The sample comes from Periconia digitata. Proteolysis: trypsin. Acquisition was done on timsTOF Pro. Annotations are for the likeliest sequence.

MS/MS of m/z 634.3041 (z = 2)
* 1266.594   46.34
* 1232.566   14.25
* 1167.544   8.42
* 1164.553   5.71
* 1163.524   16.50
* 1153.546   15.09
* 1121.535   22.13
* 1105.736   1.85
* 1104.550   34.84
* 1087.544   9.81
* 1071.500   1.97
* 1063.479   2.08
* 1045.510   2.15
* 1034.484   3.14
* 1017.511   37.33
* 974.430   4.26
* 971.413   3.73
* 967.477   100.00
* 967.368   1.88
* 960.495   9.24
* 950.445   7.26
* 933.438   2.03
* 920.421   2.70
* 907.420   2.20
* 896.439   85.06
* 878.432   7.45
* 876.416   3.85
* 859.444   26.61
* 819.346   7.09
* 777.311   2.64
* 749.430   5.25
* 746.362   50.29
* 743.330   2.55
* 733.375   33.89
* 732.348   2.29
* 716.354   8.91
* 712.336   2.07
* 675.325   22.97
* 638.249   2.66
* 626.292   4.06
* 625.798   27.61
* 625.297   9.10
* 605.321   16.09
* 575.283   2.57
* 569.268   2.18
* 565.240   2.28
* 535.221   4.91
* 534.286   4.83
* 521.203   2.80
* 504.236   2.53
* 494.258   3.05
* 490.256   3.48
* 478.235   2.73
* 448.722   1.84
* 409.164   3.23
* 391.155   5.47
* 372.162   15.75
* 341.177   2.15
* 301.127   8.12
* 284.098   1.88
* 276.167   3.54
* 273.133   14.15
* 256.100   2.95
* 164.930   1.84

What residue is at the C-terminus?
That is lysine (K).

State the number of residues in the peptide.
12 residues.

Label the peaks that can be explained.
m/z 675.33: y6
m/z 746.36: y7 +A
m/z 859.44: y8 +I
m/z 960.50: y9 +T
m/z 1017.51: y10 +G
m/z 1104.55: y11 +S
m/z 409.16: b4
m/z 391.16: b4-H2O
m/z 504.24: b5-H2O
m/z 575.28: b6-H2O
m/z 625.30: precursor-H2O²⁺
m/z 625.80: precursor-NH3²⁺

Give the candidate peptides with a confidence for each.
YSGTIANADVEK (confidence 0.99)

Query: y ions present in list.
y6, y7, y8, y9, y10 and y11.

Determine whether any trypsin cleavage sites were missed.
None.

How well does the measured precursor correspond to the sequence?
By calculation the m/z is 634.3119, which means an error of -12.3 ppm.

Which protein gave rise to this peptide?
PH domain-containing protein (PDIGIT_LOCUS7539, A0A9W4UEY8), residues 1362 to 1373.